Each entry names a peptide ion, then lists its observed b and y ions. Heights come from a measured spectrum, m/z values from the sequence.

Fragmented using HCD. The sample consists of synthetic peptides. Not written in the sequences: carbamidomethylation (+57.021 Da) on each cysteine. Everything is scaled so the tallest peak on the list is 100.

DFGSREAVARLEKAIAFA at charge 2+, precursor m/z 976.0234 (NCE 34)
237.123 3 y2
263.103 2 b2
320.124 1 b3
545.275 3 b10^2
563.257 2 b5
601.817 1 b11^2
620.377 2 y6
666.339 7 b12^2
692.300 2 b6
730.386 4 b13^2
749.419 1 y7
765.905 4 b14^2
816.465 2 y15^2
822.447 4 b15^2
844.976 3 y16^2
857.965 7 b16^2
862.405 2 b8
918.510 100 y17^2
931.500 11 b17^2
933.442 3 b9
1259.747 2 y12
1331.670 2 b12
1388.790 1 y13

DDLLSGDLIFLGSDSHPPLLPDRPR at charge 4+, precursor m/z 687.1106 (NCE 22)
175.119 1 y1
214.640 2 y3^2
231.061 9 b2
272.172 1 y2
320.680 1 y5^2
344.145 56 b3
377.222 1 y6^2
428.273 1 y3
457.229 20 b4
482.290 1 y8^2
496.264 1 y13^3
515.271 2 y14^3
530.817 4 y9^2
544.261 8 b5
552.965 1 y15^3
599.346 2 y10^2
601.988 5 y16^3
639.683 7 y17^3
640.353 4 y5
642.862 2 y11^2
677.378 4 y18^3
700.376 1 y12^2
715.720 5 y19^3
734.727 33 y20^3
743.892 3 y13^2
763.738 100 y21^3
772.402 13 y14^2
801.432 35 y22^3
828.944 6 y15^2
839.127 4 y23^3
902.479 12 y16^2
942.478 1 b9
959.021 3 y17^2
1015.563 1 y18^2
1101.587 1 y20^2
1145.103 1 y21^2

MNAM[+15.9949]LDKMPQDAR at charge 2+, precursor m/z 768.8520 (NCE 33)
175.119 17 y1
246.091 26 b2
246.156 100 y2
317.128 32 b3
361.183 4 y3
464.163 12 b4
489.242 5 y4
577.247 4 b5
586.294 86 y5
610.792 8 y10^2
646.310 19 y11^2
692.274 4 b6
703.332 9 y12^2
717.335 38 y6
820.369 5 b7
845.430 39 y7
951.410 9 b8
960.457 39 y8
1073.541 32 y9
1220.576 4 y10

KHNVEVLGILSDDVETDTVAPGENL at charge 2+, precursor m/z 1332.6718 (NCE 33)
132.102 2 y1
246.145 9 y2
266.161 6 b2
375.187 3 y3
380.204 2 b3
432.209 3 y4
479.272 5 b4
529.262 100 y5
600.299 27 y6
608.315 7 b5
707.383 10 b6
710.875 4 b13^2
820.468 10 b7
824.931 2 b15^2
877.489 7 b8
990.573 11 b9
1103.657 5 b10
1190.689 1 b11

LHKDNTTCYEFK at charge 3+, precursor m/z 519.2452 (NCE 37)
147.113 56 y1
251.150 72 b2
294.181 100 y2
379.245 3 b3
423.224 17 y3
424.186 3 y6^2
494.272 7 b4
586.287 38 y4
608.315 8 b5
653.293 9 y10^2
709.363 6 b6
746.318 61 y5
810.410 2 b7
847.365 26 y6
948.413 2 y7
1062.456 3 y8
1177.483 8 y9

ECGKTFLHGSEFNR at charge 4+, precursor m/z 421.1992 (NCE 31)
175.119 39 y1
218.619 5 y3^2
289.162 100 y2
290.081 3 b2
423.696 43 y7^2
436.230 50 y3
464.905 10 y12^3
480.238 16 y8^2
518.249 13 y13^3
553.773 12 y9^2
559.258 4 b10^2
604.296 28 y10^2
652.305 15 y5
709.326 51 y6
846.385 12 y7
959.469 6 y8

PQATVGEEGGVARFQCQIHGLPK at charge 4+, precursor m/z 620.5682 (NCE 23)
147.113 16 y1
226.119 100 b2
244.166 35 y2
276.169 6 y5^2
297.156 41 b3
398.203 21 b4
497.272 44 b5
537.624 11 y14^3
551.330 14 y5
554.293 21 b6
556.631 34 y15^3
599.646 60 y16^3
661.667 47 y18^3
683.336 45 b7
689.334 14 b19^3
692.369 17 y11^2
694.690 33 y19^3
708.341 12 b20^3
727.888 59 y12^2
728.372 61 y20^3
746.036 38 b21^3
752.051 94 y21^3
777.422 17 y13^2
794.738 16 y22^3
805.933 36 y14^2
834.444 100 y15^2
898.965 30 y16^2
926.421 12 b10
991.997 12 y18^2

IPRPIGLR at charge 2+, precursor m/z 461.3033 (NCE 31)
175.119 83 y1
356.235 18 y6^2
367.245 21 b3
404.761 53 y7^2
555.361 100 y5
634.404 26 b6
747.488 34 b7